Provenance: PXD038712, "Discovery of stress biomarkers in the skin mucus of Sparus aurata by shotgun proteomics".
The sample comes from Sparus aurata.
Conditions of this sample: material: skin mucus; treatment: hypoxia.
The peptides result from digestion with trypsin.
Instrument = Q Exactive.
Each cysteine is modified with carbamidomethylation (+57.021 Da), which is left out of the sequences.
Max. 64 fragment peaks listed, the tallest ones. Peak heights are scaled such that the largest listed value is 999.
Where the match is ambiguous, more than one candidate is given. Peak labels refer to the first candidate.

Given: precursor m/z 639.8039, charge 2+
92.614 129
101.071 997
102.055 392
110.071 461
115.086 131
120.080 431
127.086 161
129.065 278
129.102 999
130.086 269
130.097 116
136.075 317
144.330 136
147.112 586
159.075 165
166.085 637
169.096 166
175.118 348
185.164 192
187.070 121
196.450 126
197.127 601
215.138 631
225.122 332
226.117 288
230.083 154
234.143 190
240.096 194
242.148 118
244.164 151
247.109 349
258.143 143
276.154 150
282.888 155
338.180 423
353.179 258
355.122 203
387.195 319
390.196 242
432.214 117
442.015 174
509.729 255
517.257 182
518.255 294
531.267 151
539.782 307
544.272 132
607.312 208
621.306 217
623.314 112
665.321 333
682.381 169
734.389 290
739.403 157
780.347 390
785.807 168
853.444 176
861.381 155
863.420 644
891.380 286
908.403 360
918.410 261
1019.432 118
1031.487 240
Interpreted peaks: 147.112 is y1 | 276.154 is y2 | 390.196 is y3 | 518.255 is y4 | 665.321 is y5 | 780.347 is y6 | 908.403 is y7 | 129.102 is y1-H2O | 130.086 is y1-NH3 | 258.143 is y2-H2O | 891.380 is y7-NH3 | 1019.432 is y8-NH3 | 509.729 is y8-H2O++ | 225.122 is b2-H2O | 353.179 is b3-H2O | 102.055 is a1 | 215.138 is a2 | 101.071 is imm. Q | 120.080 is imm. F
First choice: ELQQDFQNEK, probability 99%
PTMs: none | Formula: C54H83N15O21 | Monoisotopic mass: 1277.5888 Da | Backbone bonds with an ion: 7 of 9 | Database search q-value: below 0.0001 | Taxon: Sparus aurata